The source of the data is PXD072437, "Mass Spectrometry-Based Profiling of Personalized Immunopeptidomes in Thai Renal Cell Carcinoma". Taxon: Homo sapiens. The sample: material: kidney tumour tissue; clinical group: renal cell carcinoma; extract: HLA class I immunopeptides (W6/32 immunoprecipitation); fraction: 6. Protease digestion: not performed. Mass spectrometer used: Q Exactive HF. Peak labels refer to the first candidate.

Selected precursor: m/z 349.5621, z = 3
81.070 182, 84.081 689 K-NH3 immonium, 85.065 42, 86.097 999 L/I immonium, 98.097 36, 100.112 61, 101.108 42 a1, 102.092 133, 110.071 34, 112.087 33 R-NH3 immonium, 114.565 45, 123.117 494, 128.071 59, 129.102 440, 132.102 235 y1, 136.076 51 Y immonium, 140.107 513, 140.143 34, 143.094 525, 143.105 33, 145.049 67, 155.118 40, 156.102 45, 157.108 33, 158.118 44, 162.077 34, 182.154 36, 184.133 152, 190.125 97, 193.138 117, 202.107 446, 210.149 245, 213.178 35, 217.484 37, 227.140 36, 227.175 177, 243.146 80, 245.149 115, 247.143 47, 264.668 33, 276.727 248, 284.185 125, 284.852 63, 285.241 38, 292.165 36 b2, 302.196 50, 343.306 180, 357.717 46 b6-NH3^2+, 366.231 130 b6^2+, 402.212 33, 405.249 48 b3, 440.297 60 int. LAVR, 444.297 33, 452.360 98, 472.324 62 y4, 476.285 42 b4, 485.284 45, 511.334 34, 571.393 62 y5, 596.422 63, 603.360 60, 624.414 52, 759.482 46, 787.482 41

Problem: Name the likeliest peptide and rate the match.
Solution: KYLAVRLAL 0.99

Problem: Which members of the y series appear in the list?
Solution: y1, y4 and y5.

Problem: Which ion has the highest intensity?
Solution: The peak at m/z 86.097 belongs to L/I immonium, i.e. the immonium ion of leucine or isoleucine.

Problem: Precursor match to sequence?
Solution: -0.3 ppm, based on a calculated m/z of 349.5622.

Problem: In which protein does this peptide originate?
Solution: E3 ubiquitin-protein ligase RING2 (RNF2, Q99496), residues 261 to 269.